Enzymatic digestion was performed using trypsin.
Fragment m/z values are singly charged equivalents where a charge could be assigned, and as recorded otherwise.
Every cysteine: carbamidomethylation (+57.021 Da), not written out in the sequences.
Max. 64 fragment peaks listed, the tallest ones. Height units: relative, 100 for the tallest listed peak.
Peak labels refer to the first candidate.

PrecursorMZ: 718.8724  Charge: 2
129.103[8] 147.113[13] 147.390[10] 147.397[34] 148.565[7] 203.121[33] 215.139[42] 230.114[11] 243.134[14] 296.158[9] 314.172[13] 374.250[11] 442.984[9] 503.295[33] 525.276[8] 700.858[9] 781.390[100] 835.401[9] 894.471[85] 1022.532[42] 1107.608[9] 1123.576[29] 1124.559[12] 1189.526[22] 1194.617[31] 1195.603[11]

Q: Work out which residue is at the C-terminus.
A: Lysine, K.

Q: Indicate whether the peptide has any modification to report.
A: No modifications to list.

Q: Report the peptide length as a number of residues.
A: 12 residues long.

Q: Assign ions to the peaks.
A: 147.11 = y1 +K, 374.25 = y3 +AR, 503.30 = y4 +E, 781.39 = y6 +YD, 894.47 = y7 +I, 1022.53 = y8 +Q, 1123.58 = y9 +T, 1194.62 = y10 +A, 243.13 = b2 +EL, 314.17 = b3 +A, 129.10 = y1-H2O, 296.16 = b3-H2O, 525.28 = b5-H2O, 215.14 = a2, 230.11 = internal TQ

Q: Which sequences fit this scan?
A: ELATQIYDEARK (99%)

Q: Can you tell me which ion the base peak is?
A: m/z 781.390 is assigned as y6, that is, the last 6 residues (YDEARK), charge 1+.